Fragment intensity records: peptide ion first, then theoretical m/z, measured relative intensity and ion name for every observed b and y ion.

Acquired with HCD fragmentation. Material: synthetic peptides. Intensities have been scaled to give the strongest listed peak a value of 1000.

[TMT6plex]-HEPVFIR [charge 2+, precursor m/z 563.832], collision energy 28
```text
175.119|970 = y1
288.203|100 = y2
346.700|240 = b4++
367.229|470 = b1
420.234|330 = b5++
435.271|50 = y3
476.776|70 = b6++
496.272|1000 = b2
593.324|30 = b3
631.393|950 = y5
692.393|280 = b4
760.435|290 = y6
839.461|350 = b5
952.545|220 = b6
```

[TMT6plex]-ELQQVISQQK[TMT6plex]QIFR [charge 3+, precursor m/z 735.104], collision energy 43
```text
175.119|570 = y1
322.187|160 = y2
359.213|1000 = b1
435.271|120 = y3
460.798|30 = y5++
472.297|660 = b2
524.827|40 = y6++
563.330|100 = y4
588.856|30 = y7++
600.355|750 = b3
632.372|80 = y8++
688.914|60 = y9++
728.414|770 = b4
738.448|50 = y10++
802.478|60 = y11++
820.990|50 = b10++
827.482|330 = b5
866.507|20 = y12++
885.020|40 = b11++
920.588|40 = y5
923.049|30 = y13++
940.567|110 = b6
941.562|60 = b12++
1015.096|50 = b13++
1027.599|40 = b7
1048.646|40 = y6
1176.705|30 = y7
1263.737|160 = y8
1283.716|20 = b9
1376.821|90 = y9
1475.890|30 = y10
```

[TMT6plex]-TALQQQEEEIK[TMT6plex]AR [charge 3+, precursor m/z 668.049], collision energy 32
```text
175.119|618 = y1
246.156|147 = y2
302.211|88 = y3++
331.218|471 = b1
358.753|588 = y4++
402.255|588 = b2
423.274|647 = y5++
487.795|647 = y6++
515.339|1000 = b3
552.317|118 = y7++
603.414|147 = y3
616.346|147 = y8++
643.398|941 = b4
680.375|206 = y9++
716.498|147 = y4
744.404|206 = y10++
771.456|412 = b5
800.946|265 = y11++
836.465|441 = y12++
845.541|147 = y5
878.996|235 = b11++
899.515|147 = b6
914.514|588 = b12++
974.583|206 = y6
1028.557|206 = b7
1103.626|206 = y7
1157.600|118 = b8
1231.684|118 = y8
1286.643|118 = b9
1359.743|59 = y9
1487.802|29 = y10
```

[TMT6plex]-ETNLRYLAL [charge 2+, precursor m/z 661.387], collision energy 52
```text
132.102|160 = y1
203.139|120 = y2
359.213|610 = b1
422.248|100 = b5++
460.260|480 = b2
574.303|1000 = b3
635.388|40 = y5
687.387|280 = b4
748.472|10 = y6
963.562|20 = y8
```

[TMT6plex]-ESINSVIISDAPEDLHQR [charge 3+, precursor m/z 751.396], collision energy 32
```text
175.119|70 = y1
277.164|10 = y4++
303.178|80 = y2
334.677|10 = y5++
359.213|20 = b1
399.199|10 = y6++
440.236|100 = y3
446.245|30 = b2
447.725|490 = y7++
483.244|160 = y8++
540.757|30 = y9++
553.320|270 = y4
559.329|120 = b3
584.273|90 = y10++
640.815|60 = y11++
668.347|110 = y5
673.372|170 = b4
697.357|20 = y12++
760.404|600 = b5
797.390|80 = y6
859.472|1000 = b6
894.443|880 = y7
965.480|320 = y8
972.556|600 = b7
1080.507|220 = y9
1085.640|80 = b8
1167.539|440 = y10
1280.623|200 = y11
1287.699|50 = b10
1358.736|30 = b11
1393.707|50 = y12
```

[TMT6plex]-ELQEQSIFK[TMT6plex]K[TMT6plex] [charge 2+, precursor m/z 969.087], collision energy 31
```text
359.213|950 = b1
376.276|740 = y1
472.297|720 = b2
540.863|130 = y5++
600.355|640 = b3
604.892|320 = y6++
669.413|150 = y7++
729.398|740 = b4
781.453|800 = b9++
789.985|960 = y9++
857.457|540 = b5
880.602|1000 = y3
944.489|510 = b6
993.686|370 = y4
1057.573|570 = b7
1080.718|650 = y5
1204.641|340 = b8
1208.777|710 = y6
1337.819|650 = y7
1465.878|530 = y8
1561.899|370 = b9
1578.962|350 = y9
```

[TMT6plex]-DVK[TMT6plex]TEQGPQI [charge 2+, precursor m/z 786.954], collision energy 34
```text
132.102|10 = y1
260.160|80 = y2
345.197|600 = b1
357.213|480 = y3
414.235|130 = y4
444.266|180 = b2
516.310|730 = b5++
542.293|40 = y5
580.340|950 = b6++
608.851|1000 = b7++
657.377|300 = b8++
721.406|930 = b9++
772.384|10 = y7
801.523|110 = b3
902.571|60 = b4
1031.614|160 = b5
1129.641|50 = y8
1159.672|160 = b6
1216.694|130 = b7
1228.710|70 = y9
```

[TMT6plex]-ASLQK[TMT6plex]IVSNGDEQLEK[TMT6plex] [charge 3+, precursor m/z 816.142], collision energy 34
```text
301.207|333 = b1
376.276|833 = y1
493.824|500 = b5++
505.318|333 = y2
550.366|1000 = b6++
599.900|1000 = b7++
618.402|333 = y3
643.416|333 = b8++
700.437|333 = b9++
746.461|167 = y4
786.461|833 = b11++
850.983|333 = b12++
875.504|333 = y5
915.012|333 = b13++
1036.075|167 = b15++
1047.552|167 = y7
1073.610|167 = y15++
1248.627|167 = y9
```

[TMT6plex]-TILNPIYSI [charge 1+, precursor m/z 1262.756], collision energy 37
```text
219.134|30 = y2
331.218|870 = b1
382.197|30 = y3
444.302|1000 = b2
557.386|750 = b3
592.334|10 = y5
671.429|980 = b4
768.482|200 = b5
881.566|110 = b6
1044.629|20 = b7
```

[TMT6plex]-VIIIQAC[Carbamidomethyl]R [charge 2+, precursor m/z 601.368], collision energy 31
```text
175.119|390 = y1
329.239|870 = b1
335.150|30 = y2
406.187|100 = y3
442.323|410 = b2
534.245|110 = y4
555.407|580 = b3
647.329|280 = y5
668.491|430 = b4
760.413|490 = y6
796.549|380 = b5
867.586|290 = b6
873.497|1000 = y7
1027.617|250 = b7
```

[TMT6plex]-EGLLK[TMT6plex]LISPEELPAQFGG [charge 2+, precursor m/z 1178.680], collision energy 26
```text
416.234|50 = b2
576.278|810 = y6
642.402|70 = b4
689.362|90 = y7
834.503|200 = b11++
891.045|730 = b12++
939.571|120 = b13++
975.090|280 = b14++
999.660|110 = b5
1039.119|1000 = b15++
1044.500|280 = y10
1112.653|690 = b16++
1131.532|200 = y11
1141.164|200 = b17++
1225.828|430 = b7
1312.860|410 = b8
1667.998|130 = b11
1781.083|460 = b12
```

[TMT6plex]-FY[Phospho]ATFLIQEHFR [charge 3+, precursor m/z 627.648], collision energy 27
```text
175.119|170 = y1
230.127|40 = y3++
322.187|180 = y2
358.677|140 = y5++
415.219|310 = y6++
459.246|210 = y3
471.761|240 = y7++
545.296|100 = y8++
588.289|480 = y4
620.268|50 = b2
691.305|130 = b3
716.347|1000 = y5
780.378|50 = b10++
792.353|480 = b4
829.432|570 = y6
939.422|710 = b5
942.516|140 = y7
1052.505|460 = b6
1089.584|40 = y8
1165.590|120 = b7
```